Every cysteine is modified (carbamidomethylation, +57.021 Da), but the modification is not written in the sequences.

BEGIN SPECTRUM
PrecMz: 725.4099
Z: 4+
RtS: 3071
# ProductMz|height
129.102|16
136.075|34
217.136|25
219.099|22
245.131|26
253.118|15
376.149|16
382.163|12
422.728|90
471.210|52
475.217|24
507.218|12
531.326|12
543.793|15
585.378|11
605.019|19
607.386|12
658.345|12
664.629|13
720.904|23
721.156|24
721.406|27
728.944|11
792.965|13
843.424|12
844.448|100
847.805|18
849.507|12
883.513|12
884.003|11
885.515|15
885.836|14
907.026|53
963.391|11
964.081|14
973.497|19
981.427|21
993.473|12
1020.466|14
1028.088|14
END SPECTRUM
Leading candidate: MLIKVKTLTGKEIEIDIEPTDKVER, fairly high, 90%
Modified residues: none
Elemental formula: C128H224N32O41S
Calculated monoisotopic mass: 2897.6147 Da
Precursor mass error: -1.5 ppm
Backbone bonds with an ion: 10 of 24
Taxon: Homo sapiens
Residues whose order the peaks leave open: M1-L2, K4-V5, K6-K11, E12-E14, P19-D21, K22-R25
Peak assignments: 217.136 is a2, 245.131 is b2, 422.728 is y7(2+), 531.326 is y4, 543.793 is y9(2+), 585.378 is b5, 605.019 is b16(3+), 607.386 is b11(2+), 720.904 is parent-H2O(4+), 721.156 is parent-NH3(4+), 721.406 is parent-NH3(4+)+i, 792.965 is b14(2+), 843.424 is y14(2+), 844.448 is y7, 847.805 is y22(3+), 849.507 is b15(2+), 907.026 is b16(2+), 973.497 is y8, 1028.088 is b18(2+)

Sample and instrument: Biological source: Homo sapiens. Digestion protease: trypsin. Fragmented using HCD.